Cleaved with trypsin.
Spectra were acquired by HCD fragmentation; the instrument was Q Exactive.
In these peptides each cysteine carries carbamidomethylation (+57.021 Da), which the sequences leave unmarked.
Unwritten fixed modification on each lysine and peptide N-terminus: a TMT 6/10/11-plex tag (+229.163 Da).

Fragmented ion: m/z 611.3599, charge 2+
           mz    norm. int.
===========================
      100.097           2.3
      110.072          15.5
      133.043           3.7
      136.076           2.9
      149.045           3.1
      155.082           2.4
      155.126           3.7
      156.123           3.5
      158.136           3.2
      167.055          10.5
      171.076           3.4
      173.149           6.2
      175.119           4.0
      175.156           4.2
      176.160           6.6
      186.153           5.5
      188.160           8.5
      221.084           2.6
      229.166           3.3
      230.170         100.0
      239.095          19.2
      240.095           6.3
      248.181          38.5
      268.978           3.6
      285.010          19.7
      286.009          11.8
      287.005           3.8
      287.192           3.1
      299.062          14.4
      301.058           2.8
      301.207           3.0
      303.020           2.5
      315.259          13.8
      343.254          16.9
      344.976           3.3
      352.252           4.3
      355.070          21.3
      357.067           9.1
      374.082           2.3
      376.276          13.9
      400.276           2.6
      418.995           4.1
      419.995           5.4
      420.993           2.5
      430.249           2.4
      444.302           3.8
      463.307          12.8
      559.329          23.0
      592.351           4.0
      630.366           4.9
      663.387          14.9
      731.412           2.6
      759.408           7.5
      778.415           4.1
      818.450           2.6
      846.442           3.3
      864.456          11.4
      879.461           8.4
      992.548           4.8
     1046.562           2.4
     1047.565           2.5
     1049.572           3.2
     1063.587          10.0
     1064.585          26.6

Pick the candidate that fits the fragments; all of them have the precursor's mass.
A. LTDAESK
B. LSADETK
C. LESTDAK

Answer: A
Ion matches (b and y): 12 for A, 4 for B and 6 for C.

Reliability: near certain, 99%
Annotated peaks: 230.170 whole tag, 315.259 a1, 343.254 b1, 376.276 y1, 444.302 b2, 463.307 y2, 559.329 b3, 592.351 y3, 630.366 b4, 663.387 y4, 731.412 a5, 759.408 b5, 778.415 y5, 818.450 a6, 846.442 b6, 879.461 y6